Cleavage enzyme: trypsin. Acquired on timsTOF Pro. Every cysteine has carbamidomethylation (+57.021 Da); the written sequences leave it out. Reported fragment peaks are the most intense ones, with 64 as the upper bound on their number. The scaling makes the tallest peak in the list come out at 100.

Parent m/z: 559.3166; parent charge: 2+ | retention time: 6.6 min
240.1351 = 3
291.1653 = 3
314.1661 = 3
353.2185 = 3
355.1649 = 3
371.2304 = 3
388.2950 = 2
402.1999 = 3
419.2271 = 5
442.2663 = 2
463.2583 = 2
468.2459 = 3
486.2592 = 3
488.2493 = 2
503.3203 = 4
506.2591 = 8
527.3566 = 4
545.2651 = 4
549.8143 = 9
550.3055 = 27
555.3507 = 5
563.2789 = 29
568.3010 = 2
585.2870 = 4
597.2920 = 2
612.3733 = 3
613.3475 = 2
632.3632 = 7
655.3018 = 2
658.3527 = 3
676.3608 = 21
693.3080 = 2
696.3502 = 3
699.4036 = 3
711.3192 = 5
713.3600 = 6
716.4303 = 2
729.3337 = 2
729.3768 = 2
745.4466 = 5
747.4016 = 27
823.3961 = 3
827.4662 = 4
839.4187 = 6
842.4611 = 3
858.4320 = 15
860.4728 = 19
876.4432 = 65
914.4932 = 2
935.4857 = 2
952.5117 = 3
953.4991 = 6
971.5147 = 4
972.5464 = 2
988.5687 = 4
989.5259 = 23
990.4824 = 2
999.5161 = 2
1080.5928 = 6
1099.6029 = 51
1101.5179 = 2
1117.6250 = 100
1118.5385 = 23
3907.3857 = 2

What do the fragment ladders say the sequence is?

Neutral mass 1116.619 Da (precursor m/z 559.3166, 2+).

y series, C-terminal end first, starting from the mass of water plus a proton (19.018):
y? 291.1653: +272.1475 = an open gap
y? 419.2271: +128.0618 = Q
y? 506.2591: +87.0320 = S
y? 563.2789: +57.0198 = G
y? 676.3608: +113.0819 = L/I
y? 747.4016: +71.0408 = A
y? 876.4432: +129.0416 = E
y? 989.5259: +113.0827 = L/I
Subtract the last y ion from the whole peptide (MH+): 128.10 = K

b series (read from the N-terminus; start 1.007, a proton):
b? 371.2304: +370.2231 = an open gap
b? 442.2663: +71.0359 = A
b? 555.3507: +113.0844 = L/I
b? 612.3733: +57.0226 = G
b? 699.4036: +87.0303 = S
b? 827.4662: +128.0626 = Q
b? 914.4932: +87.0270 = S
b? 971.5147: +57.0215 = G
Interval from the last b ion to the full peptide (MH+ less H2O): 128.10 = K

The spectrum matches KIEALGSQSGK, whose calculated mass is 1116.614 Da. Note that the steps do not separate L from I.

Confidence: 99%
Peaks accounted for:
  1117.63 precursor
  876.44 y9
  563.28 y6
  550.31 precursor-H2O++
  747.40 y8
  989.53 y10
  676.36 y7
  858.43 y9-H2O
  506.26 y5
  953.50 b10-H2O
  555.35 b5
  419.23 y4
  971.51 b10
  545.27 y6-H2O
  527.36 a5
  827.47 b8
  291.17 y3
  402.20 y4-NH3
  699.40 b7
  486.26 b10++
  353.22 b3-H2O
  658.35 y7-H2O
  612.37 b6
  371.23 b3
  442.27 b4
  914.49 b9
  488.25 y5-H2O